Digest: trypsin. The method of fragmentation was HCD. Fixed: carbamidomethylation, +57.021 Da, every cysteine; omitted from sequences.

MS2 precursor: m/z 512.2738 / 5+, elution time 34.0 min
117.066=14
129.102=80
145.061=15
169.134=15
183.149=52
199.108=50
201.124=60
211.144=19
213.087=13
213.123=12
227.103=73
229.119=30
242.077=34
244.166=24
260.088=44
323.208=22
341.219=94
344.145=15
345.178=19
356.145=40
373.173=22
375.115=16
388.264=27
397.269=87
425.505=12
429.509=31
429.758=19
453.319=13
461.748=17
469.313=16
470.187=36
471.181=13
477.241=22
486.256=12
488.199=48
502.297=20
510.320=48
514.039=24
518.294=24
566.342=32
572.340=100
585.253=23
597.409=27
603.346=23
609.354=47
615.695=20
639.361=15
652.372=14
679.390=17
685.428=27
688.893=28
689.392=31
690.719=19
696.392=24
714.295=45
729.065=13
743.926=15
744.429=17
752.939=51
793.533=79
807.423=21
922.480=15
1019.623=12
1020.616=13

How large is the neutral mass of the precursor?
With 1.00728 as the proton mass, (m/z − 1.00728) × 5 = 2556.333 Da.

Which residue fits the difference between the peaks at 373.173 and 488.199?
The residue mass of aspartate (D) is 115.027, which matches the gap of 115.026.

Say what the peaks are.
  244.166 y2
  341.219 y3
  469.313 y4
  597.409 y5
  793.533 y7
  397.269 y7²⁺
  1019.623 y9
  510.320 y9²⁺
  639.361 y11²⁺
  688.893 y12²⁺
  752.939 y13²⁺
  502.297 y13³⁺
  572.340 y15³⁺
  690.719 y18³⁺
  729.065 y19³⁺
  145.061 b2
  260.088 b3
  373.173 b4
  488.199 b5
  585.253 b6
  714.295 b7
  129.102 y1-H2O
  323.208 y3-H2O
  744.429 y13-NH3²⁺
  242.077 b3-H2O
  470.187 b5-H2O
  117.066 a2
  345.178 a4
  183.149 int. PI-CO
  199.108 int. PE-CO
  201.124 int. DL-CO
  211.144 int. PI
  213.087 int. DP
  227.103 int. PE
  229.119 int. DL
  344.145 int. DLD
  356.145 int. PEE
  453.319 int. PVKK
  486.256 int. KVEE
  696.392 int. PIKVEE
  689.392 y12²⁺ iso1

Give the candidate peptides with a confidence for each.
GSDLDPEEPIKVEEPEPVKKPPK (confidence 99%)

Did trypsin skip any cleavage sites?
Yes, 2; the enzyme did not cut after K11 and K19.

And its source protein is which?
SKA complex subunit 1 (SKA1, Q96BD8), residues 107 to 129.

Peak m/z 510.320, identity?
That's y9²⁺ at m/z 510.320, in other words the last 9 residues (PEPVKKPPK), charge 2+.